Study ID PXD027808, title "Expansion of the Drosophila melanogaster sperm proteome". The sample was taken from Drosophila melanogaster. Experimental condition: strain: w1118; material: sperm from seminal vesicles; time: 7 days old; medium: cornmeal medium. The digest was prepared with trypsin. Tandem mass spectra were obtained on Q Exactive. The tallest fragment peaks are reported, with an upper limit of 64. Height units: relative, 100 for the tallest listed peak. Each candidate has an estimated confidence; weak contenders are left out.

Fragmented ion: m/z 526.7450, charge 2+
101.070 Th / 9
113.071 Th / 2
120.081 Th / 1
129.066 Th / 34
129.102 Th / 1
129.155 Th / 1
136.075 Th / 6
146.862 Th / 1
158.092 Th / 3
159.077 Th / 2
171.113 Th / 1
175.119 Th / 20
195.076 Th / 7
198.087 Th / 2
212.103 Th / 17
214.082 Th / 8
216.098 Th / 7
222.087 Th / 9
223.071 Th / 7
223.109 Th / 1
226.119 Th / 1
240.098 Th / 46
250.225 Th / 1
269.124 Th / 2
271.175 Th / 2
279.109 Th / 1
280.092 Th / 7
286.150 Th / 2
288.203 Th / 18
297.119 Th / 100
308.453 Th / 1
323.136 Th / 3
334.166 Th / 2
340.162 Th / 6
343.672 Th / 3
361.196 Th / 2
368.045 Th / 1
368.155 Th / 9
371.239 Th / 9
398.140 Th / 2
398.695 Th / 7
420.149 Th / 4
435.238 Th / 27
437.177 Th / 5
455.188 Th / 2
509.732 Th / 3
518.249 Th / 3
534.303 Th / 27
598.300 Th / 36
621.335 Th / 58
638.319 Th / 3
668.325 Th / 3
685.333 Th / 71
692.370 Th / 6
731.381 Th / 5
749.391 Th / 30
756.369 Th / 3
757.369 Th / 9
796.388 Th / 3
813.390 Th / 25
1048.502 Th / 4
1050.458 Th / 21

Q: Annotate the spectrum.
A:
y1 +R: 175.119
y2 +L: 288.203
y3 +M(+15.99): 435.238
y4 +Y: 598.300
y5 +S: 685.333
y6 +A: 756.369
y7 +G: 813.390
b2 +(-17.03)-QQ: 240.098
b3 +G: 297.119
b4 +A: 368.155
b5 +S: 455.188
y1-NH3: 158.092
y2-NH3: 271.175
y3-CH4SO: 371.239
y4-CH4SO: 534.303
y5-CH4SO: 621.335
y5-H2O(2+): 334.166
y6-CH4SO: 692.370
y7-CH4SO: 749.391
b2-H2O: 222.087
b2-NH3: 223.071
b3-H2O: 279.109
b3-NH3: 280.092
b5-H2O: 437.177
a2: 212.103
a3: 269.124
a4: 340.162
internal GA: 129.066
internal AS: 159.077
internal GAS-H2O: 198.087
internal GAS: 216.098
internal SYM(+15.99): 398.140
imm(Q): 101.070
imm(Y): 136.075

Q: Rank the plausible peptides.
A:
1) (-17.03)-QQGASYM(+15.99)LR (near certain)

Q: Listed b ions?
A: b2, b3, b4 and b5.

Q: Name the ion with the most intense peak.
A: mz=297.119; ion=b3; description=the first 3 residues (QQG), charge 1+